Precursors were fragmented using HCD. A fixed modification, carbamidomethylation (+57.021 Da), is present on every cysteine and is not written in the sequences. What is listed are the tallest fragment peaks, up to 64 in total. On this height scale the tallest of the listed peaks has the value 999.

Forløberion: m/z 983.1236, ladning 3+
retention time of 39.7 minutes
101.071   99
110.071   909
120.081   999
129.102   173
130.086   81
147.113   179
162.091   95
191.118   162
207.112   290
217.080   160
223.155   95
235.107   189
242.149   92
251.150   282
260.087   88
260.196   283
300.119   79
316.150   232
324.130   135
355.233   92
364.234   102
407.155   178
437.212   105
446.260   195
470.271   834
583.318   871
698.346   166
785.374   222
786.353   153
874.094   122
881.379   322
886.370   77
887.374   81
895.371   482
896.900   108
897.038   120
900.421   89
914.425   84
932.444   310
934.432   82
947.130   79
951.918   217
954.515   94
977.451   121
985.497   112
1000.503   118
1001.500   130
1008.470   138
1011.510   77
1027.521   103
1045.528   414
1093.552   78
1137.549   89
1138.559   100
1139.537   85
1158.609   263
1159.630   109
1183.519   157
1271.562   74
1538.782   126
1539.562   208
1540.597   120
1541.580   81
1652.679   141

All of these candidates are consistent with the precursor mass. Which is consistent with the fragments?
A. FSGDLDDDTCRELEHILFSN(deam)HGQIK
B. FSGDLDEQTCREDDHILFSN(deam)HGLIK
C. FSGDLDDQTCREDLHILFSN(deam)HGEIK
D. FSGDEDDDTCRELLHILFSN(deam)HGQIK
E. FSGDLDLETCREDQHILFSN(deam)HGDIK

Candidate C, FSGDLDDQTCREDLHILFSN(deam)HGEIK. Matched b and y ion counts: 5 for A, 4 for B, 14 for C, 6 for D and 4 for E.

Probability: 0.99
Identified fragments:
| m/z | ion |
|---|---|
| 101.071 | Imm-Q |
| 110.071 | Imm-H |
| 120.081 | Imm-F |
| 129.102 | y1-18 |
| 130.086 | y1-17 |
| 147.113 | y1 |
| 207.112 | a2 |
| 223.155 | int LH-28 |
| 235.107 | b2 |
| 251.150 | int LH |
| 260.087 | int SGD |
| 260.196 | y2 |
| 324.130 | int HGE |
| 364.234 | int LHI |
| 407.155 | b4 |
| 437.212 | int HGEI |
| 446.260 | y4 |
| 583.318 | y5 |
| 698.346 | y6 |
| 785.374 | y7 |
| 886.370 | b15-18(2+) |
| 895.371 | b15(2+) |
| 914.425 | y8-18 |
| 932.444 | y8 |
| 951.918 | b16(2+) |
| 977.451 | precursor-17(3+) |
| 1027.521 | y9-18 |
| 1045.528 | y9 |
| 1158.609 | y10 |
| 1652.679 | b14 |